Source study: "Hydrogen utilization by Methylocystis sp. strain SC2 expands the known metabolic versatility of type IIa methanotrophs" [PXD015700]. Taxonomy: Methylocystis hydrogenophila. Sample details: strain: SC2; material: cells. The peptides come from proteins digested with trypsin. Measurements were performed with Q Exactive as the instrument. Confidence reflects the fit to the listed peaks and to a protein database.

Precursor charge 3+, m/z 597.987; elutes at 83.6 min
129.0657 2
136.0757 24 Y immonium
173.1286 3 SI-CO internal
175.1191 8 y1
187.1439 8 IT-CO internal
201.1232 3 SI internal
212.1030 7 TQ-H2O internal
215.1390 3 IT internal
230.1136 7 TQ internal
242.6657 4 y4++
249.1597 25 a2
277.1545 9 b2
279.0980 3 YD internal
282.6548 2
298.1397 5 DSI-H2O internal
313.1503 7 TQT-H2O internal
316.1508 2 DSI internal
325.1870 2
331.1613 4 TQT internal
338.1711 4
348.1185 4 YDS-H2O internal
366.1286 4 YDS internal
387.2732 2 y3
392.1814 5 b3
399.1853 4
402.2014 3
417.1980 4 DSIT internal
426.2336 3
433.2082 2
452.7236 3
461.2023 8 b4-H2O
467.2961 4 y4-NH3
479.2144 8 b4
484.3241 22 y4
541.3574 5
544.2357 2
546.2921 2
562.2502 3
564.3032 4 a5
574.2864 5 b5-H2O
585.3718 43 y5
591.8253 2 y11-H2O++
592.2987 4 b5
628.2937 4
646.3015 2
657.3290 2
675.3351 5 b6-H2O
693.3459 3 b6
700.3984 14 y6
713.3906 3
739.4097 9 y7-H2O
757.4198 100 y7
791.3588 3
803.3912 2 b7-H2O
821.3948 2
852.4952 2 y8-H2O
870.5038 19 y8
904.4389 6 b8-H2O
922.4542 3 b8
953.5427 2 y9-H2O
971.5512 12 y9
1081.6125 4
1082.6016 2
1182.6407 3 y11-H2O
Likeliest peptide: IYDSITQTIGDTPLVR (0.99)
Elemental formula: C79H130N20O27; Calculated mass: 1790.9414 Da; Intensity explained: 88%; Bond coverage: 13 of 15; Protein: cysteine synthase (cysK_2, A0A9W6GXR1); Position in protein: 19-34; Measured neutral mass: 1790.939 Da